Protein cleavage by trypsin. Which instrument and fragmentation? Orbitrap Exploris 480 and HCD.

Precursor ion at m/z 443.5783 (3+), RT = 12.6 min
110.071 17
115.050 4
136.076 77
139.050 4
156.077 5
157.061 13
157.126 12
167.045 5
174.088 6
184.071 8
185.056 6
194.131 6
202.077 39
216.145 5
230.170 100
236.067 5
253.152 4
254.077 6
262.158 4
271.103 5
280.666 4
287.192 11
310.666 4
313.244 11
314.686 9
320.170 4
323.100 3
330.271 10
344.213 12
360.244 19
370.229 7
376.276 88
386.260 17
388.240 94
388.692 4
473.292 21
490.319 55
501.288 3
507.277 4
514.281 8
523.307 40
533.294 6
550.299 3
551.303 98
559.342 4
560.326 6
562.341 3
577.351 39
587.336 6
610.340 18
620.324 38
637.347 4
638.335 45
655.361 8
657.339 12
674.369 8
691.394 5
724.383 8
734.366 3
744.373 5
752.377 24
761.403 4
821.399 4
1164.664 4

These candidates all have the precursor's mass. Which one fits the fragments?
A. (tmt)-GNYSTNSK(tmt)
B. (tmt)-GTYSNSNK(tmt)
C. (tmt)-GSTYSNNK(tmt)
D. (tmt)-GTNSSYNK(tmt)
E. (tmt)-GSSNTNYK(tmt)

B, peptide (tmt)-GTYSNSNK(tmt).

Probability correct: 0.99
Ions assigned:
  376.276 y1 +K(tmt)
  490.319 y2 +N
  577.351 y3 +S
  691.394 y4 +N
  287.192 b1 +(tmt)-G
  388.240 b2 +T
  551.303 b3 +Y
  638.335 b4 +S
  752.377 b5 +N
  473.292 y2-NH3
  559.342 y3-H2O
  560.326 y3-NH3
  280.666 y3-NH3++
  674.369 y4-NH3
  761.403 y5-NH3
  370.229 b2-H2O
  533.294 b3-H2O
  620.324 b4-H2O
  734.366 b5-H2O
  821.399 b6-H2O
  360.244 a2
  523.307 a3
  610.340 a4
  724.383 a5
  136.076 Imm-Y
  230.170 cleaved tag